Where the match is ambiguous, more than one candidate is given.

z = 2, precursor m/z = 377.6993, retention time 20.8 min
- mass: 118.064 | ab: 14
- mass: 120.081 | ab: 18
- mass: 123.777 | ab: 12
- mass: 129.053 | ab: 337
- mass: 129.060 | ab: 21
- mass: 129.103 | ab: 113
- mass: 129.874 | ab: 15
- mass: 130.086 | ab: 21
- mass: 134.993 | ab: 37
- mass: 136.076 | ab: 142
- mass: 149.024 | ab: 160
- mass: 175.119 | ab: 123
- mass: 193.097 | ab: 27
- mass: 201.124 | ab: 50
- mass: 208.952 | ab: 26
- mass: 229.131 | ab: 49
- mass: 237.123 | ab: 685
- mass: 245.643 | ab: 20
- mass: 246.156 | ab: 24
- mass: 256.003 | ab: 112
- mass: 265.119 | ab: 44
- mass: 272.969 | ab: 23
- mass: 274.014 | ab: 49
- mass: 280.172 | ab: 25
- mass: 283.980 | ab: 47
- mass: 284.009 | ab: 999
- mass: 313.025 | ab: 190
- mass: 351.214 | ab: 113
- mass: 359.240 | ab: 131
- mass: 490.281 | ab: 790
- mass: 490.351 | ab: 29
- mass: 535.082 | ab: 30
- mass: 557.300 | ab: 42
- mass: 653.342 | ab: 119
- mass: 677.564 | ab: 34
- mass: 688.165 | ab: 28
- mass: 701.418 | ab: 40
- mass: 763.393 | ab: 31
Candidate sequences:
* TYMLAR (very high, 98%)
Monoisotopic mass: 753.3843 Da
Intensity explained: 45%
Backbone bonds with an ion: 5 of 5
Organism: Homo sapiens
Precursor neutral mass: 753.384 Da
Labelled peaks: y1+ (175.119), y2+ (246.156), y3+ (359.240), y4+ (490.281), y4++ (245.643), y5+ (653.342), b2+ (265.119), y2-NH3+ (229.131), a2+ (237.123), imm(Y) (136.076)

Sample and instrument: The sample analysed here came from Homo sapiens. The proteins underwent trypsin digestion. Dissociation method: HCD.